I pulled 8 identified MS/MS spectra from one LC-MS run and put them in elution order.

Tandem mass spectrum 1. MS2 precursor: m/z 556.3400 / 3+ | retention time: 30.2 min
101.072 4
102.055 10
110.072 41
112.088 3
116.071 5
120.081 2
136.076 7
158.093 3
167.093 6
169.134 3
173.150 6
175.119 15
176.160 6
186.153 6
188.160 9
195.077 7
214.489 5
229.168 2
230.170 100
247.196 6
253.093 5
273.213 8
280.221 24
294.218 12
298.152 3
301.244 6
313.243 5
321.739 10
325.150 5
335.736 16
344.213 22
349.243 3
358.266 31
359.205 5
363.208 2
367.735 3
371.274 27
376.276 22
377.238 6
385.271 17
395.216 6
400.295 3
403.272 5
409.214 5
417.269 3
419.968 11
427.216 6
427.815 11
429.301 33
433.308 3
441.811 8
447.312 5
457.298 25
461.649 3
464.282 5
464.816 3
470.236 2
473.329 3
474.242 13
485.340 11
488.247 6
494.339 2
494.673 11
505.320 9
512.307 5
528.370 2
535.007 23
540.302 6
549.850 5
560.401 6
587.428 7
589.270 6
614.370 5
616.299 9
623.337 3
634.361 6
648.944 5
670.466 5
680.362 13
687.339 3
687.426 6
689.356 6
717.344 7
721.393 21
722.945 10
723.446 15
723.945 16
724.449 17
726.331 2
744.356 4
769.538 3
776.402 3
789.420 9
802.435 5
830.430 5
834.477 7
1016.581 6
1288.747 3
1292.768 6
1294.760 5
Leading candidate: (tmt)-K(tmt)M(ox)VISEEK(tmt)
Match confidence: 0.90
Precursor error: +2.3 ppm
Annotated peaks:
imm. E: 102.055
cleaved tag: 230.170
b1++: 294.218
y1-H2O: 358.266
b2++: 367.735
y1: 376.276
b3++: 417.269
y2: 505.320
precursor-CH4SO+++: 535.007
b1: 587.428
y3: 634.361
b2-CH4SO: 670.466
y4: 721.393
b3-CH4SO: 769.538
y5: 834.477
y7-CH4SO: 1016.581

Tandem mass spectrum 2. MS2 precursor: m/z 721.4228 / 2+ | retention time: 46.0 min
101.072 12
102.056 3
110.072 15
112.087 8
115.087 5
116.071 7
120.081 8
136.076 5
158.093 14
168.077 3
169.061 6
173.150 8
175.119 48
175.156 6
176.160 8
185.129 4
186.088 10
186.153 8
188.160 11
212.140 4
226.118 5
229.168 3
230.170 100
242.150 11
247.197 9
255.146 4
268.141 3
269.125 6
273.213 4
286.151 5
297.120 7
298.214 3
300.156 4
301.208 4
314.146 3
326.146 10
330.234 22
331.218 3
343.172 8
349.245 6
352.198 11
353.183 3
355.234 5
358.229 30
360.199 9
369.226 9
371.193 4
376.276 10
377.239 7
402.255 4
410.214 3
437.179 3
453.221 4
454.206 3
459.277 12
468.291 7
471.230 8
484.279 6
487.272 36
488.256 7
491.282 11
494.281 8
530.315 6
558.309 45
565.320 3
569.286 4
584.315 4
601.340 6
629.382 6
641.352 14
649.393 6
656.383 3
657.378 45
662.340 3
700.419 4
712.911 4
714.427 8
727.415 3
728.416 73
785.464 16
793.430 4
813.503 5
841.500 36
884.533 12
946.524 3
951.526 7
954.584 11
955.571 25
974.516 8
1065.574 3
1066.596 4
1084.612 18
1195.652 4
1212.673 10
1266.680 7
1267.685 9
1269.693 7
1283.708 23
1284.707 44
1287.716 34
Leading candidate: (tmt)-QEAVALLQGQR
Match confidence: 0.99
Precursor error: +4.1 ppm
Annotated peaks:
imm. Q: 101.072
imm. E: 102.056
imm. R-NH3: 112.087
y1-NH3: 158.093
y1: 175.119
internal AL: 185.129
internal QG: 186.088
cleaved tag: 230.170
internal LQ: 242.150
y2-NH3: 286.151
internal ALL: 298.214
internal EAV: 300.156
internal QGQ: 314.146
a1: 330.234
y3-NH3: 343.172
internal LLQ: 355.234
b1: 358.229
y3: 360.199
internal EAVA: 371.193
a2: 459.277
y4-NH3: 471.230
b2: 487.272
y4: 488.256
a3: 530.315
b3: 558.309
y5-NH3: 584.315
y5: 601.340
a4: 629.382
b4: 657.378
a5: 700.419
precursor-NH3++: 712.911
y6: 714.427
b5: 728.416
y7: 785.464
a6: 813.503
b6: 841.500
y8: 884.533
b7: 954.584
y9: 955.571
y10-H2O: 1066.596
y10: 1084.612

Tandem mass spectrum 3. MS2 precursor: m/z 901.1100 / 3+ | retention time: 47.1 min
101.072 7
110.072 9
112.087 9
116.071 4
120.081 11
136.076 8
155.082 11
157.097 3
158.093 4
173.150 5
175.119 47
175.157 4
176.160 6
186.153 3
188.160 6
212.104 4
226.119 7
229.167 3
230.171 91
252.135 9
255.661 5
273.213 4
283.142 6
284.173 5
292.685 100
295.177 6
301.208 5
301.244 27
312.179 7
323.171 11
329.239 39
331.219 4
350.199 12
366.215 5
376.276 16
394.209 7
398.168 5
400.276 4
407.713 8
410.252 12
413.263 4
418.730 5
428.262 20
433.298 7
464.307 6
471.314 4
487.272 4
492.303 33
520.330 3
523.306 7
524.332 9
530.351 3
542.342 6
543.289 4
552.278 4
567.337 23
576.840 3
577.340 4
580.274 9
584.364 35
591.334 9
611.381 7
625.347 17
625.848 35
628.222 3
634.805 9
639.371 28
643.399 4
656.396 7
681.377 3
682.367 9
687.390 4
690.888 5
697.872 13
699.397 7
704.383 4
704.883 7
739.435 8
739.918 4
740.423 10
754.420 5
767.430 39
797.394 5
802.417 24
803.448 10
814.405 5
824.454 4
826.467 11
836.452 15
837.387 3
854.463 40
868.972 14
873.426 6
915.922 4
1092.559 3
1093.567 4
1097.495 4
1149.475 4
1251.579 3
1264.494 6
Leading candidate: (tmt)-VYFQSPPGAAGEGPGGADDDGPVRR
Match confidence: 0.90
Precursor error: -0.5 ppm
Annotated peaks:
imm. Q: 101.072
imm. R-NH3: 112.087
imm. F: 120.081
imm. Y: 136.076
internal PG: 155.082
y1-NH3: 158.093
y1: 175.119
internal GPG: 212.104
internal PGA: 226.119
cleaved tag: 230.171
internal PPG: 252.135
y4-NH3++: 255.661
internal PGGA: 283.142
y5-NH3++: 284.173
y5++: 292.685
a1: 301.244
internal PPGA: 323.171
b1: 329.239
y2: 331.219
y6++: 350.199
internal PPGAA: 394.209
internal PGGAD: 398.168
y7++: 407.713
internal GPVR: 410.252
y3-NH3: 413.263
a2: 464.307
b2: 492.303
y5-NH3: 567.337
y5: 584.364
a3: 611.381
y13++: 634.805
b3: 639.371
y6-H2O: 681.377
y6-NH3: 682.367
y6: 699.397
a4: 739.435
b4: 767.430
y7-NH3: 797.394
a5: 826.467
b5-H2O: 836.452
b5: 854.463
y20-NH3++: 915.922
y11-NH3: 1097.495
y13-NH3: 1251.579

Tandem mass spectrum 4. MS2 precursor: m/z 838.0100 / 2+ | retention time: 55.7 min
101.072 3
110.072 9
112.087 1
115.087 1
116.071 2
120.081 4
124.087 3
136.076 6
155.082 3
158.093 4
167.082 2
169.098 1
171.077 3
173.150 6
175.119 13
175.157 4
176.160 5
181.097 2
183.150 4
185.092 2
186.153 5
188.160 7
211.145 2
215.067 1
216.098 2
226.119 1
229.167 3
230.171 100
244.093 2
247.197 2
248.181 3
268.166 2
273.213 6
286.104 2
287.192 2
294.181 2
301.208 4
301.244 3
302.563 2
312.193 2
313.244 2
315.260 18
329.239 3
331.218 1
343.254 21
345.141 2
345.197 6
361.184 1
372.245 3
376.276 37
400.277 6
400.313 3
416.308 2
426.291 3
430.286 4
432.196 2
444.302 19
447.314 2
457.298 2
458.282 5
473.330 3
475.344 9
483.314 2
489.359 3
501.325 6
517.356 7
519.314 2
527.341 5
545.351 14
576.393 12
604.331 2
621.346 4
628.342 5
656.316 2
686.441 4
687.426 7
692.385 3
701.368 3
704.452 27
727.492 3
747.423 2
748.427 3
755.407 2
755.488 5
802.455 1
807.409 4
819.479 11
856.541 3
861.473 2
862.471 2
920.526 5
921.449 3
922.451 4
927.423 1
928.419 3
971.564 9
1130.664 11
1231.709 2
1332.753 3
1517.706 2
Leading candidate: (tmt)-ITTPLTDQTVK(tmt)
Match confidence: 0.99
Precursor error: +5.1 ppm
Annotated peaks:
imm. Q: 101.072
internal PL-CO: 183.150
internal PL: 211.145
internal DQ-CO: 216.098
cleaved tag: 230.171
internal DQ: 244.093
internal TPL-H2O: 294.181
internal TPL: 312.193
a1: 315.260
b1: 343.254
internal TDQ: 345.141
y1: 376.276
a2: 416.308
b2-H2O: 426.291
b2: 444.302
y2: 475.344
a3: 517.356
b3-H2O: 527.341
b3: 545.351
y3: 576.393
y4-H2O: 686.441
y4-NH3: 687.426
y4: 704.452
a5: 727.492
b5: 755.488
y5-NH3: 802.455
y5: 819.479
b6: 856.541
y6: 920.526
b7: 971.564
y8: 1130.664
y9: 1231.709
y10: 1332.753

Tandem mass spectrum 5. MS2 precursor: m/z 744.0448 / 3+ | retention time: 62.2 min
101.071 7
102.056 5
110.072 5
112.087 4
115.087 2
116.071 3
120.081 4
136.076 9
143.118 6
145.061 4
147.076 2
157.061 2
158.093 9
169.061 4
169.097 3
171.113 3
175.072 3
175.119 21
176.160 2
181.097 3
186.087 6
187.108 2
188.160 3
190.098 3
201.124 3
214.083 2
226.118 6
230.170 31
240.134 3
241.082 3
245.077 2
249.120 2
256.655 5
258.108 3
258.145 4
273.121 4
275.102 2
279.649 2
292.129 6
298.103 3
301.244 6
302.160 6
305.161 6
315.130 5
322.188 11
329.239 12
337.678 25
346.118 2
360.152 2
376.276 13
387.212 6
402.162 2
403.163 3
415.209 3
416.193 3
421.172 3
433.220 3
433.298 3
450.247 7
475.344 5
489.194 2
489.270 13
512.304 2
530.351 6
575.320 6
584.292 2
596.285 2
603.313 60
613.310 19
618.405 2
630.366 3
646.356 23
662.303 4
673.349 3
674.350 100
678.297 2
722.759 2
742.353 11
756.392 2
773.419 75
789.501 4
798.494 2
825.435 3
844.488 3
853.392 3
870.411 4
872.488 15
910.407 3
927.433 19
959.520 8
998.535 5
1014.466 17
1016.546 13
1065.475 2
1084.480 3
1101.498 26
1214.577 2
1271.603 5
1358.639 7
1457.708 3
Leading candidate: (tmt)-VC(cam)NAVVSGLSSGQEYQFR
Match confidence: 0.99
Precursor error: +3.3 ppm
Annotated peaks:
imm. Q: 101.071
imm. E: 102.056
imm. R-NH3: 112.087
imm. F: 120.081
imm. Y: 136.076
internal AV-CO: 143.118
internal SG: 145.061
internal SS-CO: 147.076
internal SS-H2O: 157.061
y1-NH3: 158.093
internal VS-H2O: 169.097
internal AV: 171.113
internal SS: 175.072
y1: 175.119
internal NA: 186.087
internal VS: 187.108
internal LS: 201.124
cleaved tag: 230.170
internal SGL-H2O: 240.134
internal QE: 258.108
internal SGL: 258.145
internal SGQ: 273.121
internal YQ: 292.129
a1: 301.244
y2-NH3: 305.161
internal GQE: 315.130
y2: 322.188
b1: 329.239
internal C(cam)NA: 346.118
internal SSGQ: 360.152
internal SGQE: 402.162
internal QEY-H2O: 403.163
internal QEY: 421.172
y3-NH3: 433.220
y3: 450.247
b2: 489.270
a3: 575.320
y4-NH3: 596.285
b3: 603.313
y4: 613.310
a4: 646.356
b4: 674.350
y5: 742.353
b5-NH3: 756.392
b5: 773.419
a6: 844.488
y6-NH3: 853.392
y6: 870.411
b6: 872.488
y7-NH3: 910.407
y7: 927.433
b7: 959.520
b8-H2O: 998.535
y8: 1014.466
b8: 1016.546
y9-NH3: 1084.480
y9: 1101.498
y10: 1214.577
y11: 1271.603
y12: 1358.639
y13: 1457.708

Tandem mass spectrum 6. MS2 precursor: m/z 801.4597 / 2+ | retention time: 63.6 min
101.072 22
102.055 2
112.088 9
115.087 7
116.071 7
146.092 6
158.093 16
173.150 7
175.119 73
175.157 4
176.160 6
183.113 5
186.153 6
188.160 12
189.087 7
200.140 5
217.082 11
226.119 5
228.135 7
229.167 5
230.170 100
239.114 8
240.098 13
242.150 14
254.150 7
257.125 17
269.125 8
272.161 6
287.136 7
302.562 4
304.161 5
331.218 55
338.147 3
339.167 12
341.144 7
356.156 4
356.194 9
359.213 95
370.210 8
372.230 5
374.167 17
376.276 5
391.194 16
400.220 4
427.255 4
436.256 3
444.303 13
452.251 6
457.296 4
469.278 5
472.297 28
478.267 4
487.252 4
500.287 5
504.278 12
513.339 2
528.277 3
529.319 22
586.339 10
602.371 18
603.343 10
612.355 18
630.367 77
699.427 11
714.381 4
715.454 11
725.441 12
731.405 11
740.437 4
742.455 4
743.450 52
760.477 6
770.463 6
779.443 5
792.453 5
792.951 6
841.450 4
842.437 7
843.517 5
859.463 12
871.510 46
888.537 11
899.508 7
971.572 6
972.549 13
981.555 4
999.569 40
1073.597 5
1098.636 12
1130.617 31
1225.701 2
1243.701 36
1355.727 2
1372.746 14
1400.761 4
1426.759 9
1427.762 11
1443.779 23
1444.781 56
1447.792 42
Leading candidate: (tmt)-ELGTIQQVISER
Match confidence: 0.99
Precursor error: +3.8 ppm
Annotated peaks:
imm. Q: 101.072
imm. E: 102.055
imm. R-NH3: 112.088
y1-NH3: 158.093
y1: 175.119
internal SE-CO: 189.087
internal QV-CO: 200.140
internal SE: 217.082
internal QV: 228.135
cleaved tag: 230.170
internal IQ: 242.150
internal LGT-H2O: 254.150
internal QQ: 257.125
internal LGT: 272.161
y2-NH3: 287.136
y2: 304.161
a1: 331.218
internal QQV: 356.194
b1: 359.213
internal IQQ: 370.210
y3-NH3: 374.167
y3: 391.194
internal GTIQ: 400.220
a2: 444.303
internal IQQV: 469.278
b2: 472.297
y8-NH3++: 478.267
y4-NH3: 487.252
y4: 504.278
b3: 529.319
a4: 602.371
y5: 603.343
b4-H2O: 612.355
b4: 630.367
y6-NH3: 714.381
a5: 715.454
b5-H2O: 725.441
y6: 731.405
b5: 743.450
precursor-H2O++: 792.453
precursor-NH3++: 792.951
y7-H2O: 841.450
y7-NH3: 842.437
a6: 843.517
y7: 859.463
b6: 871.510
a7: 971.572
y8: 972.549
b7-H2O: 981.555
b7: 999.569
y9: 1073.597
b8: 1098.636
y10: 1130.617
y11-H2O: 1225.701
y11: 1243.701

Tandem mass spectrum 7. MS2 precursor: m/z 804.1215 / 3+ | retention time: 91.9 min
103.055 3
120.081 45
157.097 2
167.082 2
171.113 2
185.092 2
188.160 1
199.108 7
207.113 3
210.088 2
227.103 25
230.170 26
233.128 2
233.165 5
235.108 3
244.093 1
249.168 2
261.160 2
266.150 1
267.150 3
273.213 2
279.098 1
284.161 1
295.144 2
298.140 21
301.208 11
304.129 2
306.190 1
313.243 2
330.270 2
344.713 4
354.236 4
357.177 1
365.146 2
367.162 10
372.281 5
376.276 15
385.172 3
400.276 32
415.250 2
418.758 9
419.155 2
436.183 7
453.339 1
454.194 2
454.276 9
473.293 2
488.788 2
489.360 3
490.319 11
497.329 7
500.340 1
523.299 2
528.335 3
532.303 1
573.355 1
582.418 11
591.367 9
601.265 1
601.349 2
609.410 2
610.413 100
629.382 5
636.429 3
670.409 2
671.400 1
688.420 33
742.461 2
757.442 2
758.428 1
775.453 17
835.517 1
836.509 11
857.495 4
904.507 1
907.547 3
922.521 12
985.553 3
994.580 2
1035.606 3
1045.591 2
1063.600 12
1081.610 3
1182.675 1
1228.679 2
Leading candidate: (tmt)-AVPIPEASSFFIFSPTNK(tmt)
Match confidence: 0.99
Precursor error: +3.2 ppm
Annotated peaks:
imm. F: 120.081
internal SP-CO: 157.097
internal SP-H2O: 167.082
internal PT-CO: 171.113
internal SP: 185.092
internal PT: 199.108
internal SF-CO: 207.113
internal PE: 227.103
cleaved tag: 230.170
internal FI-CO: 233.165
internal SF: 235.108
internal FI: 261.160
internal FF-CO: 267.150
a1: 273.213
internal FF: 295.144
internal PEA: 298.140
b1: 301.208
y4++: 344.713
a2: 372.281
y1: 376.276
internal PEAS: 385.172
b2: 400.276
y2-NH3: 473.293
y2: 490.319
b3: 497.329
y3-H2O: 573.355
a4: 582.418
y3: 591.367
b4: 610.413
y4-H2O: 670.409
y4-NH3: 671.400
y4: 688.420
y5-H2O: 757.442
y5-NH3: 758.428
y5: 775.453
b6: 836.509
y6-H2O: 904.507
b7: 907.547
y6: 922.521
b8: 994.580
y7: 1035.606
b9-H2O: 1063.600
b9: 1081.610
y8: 1182.675
b10: 1228.679

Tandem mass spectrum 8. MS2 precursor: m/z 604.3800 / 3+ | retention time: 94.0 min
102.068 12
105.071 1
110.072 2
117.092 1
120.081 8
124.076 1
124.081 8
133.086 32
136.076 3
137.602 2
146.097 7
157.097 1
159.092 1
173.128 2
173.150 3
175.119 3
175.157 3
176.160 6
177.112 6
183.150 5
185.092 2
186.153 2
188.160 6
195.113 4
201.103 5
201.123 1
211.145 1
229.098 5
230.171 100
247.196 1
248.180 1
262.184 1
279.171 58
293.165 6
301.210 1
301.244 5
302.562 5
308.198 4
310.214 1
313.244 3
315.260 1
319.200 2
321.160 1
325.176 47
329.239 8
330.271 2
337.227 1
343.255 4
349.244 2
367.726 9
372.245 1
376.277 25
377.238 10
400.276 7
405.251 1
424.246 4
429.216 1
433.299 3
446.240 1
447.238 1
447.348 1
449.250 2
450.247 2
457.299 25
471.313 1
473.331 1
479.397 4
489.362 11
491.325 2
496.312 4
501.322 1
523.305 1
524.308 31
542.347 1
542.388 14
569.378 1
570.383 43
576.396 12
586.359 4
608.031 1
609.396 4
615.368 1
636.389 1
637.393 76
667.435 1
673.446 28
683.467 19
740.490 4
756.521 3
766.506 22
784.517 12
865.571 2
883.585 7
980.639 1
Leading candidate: (tmt)-FFLPPPPLPSLK(tmt)
Match confidence: 0.99
Precursor error: +1.1 ppm
Annotated peaks:
imm. F: 120.081
cleaved tag: 230.171
internal LPP: 308.198
y4++: 337.227
a1: 349.244
y1: 376.277
b1: 377.238
internal LPPP: 405.251
y2: 489.362
a2: 496.312
b2: 524.308
y3: 576.396
a3: 609.396
b3: 637.393
y4: 673.446
y6-H2O: 865.571
y6: 883.585
y7: 980.639

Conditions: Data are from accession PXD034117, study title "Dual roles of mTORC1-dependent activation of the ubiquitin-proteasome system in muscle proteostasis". The sample derives from Mus musculus. Recorded for this sample: material: skeletal muscle. Protease: trypsin. Data acquired on Q Exactive HF.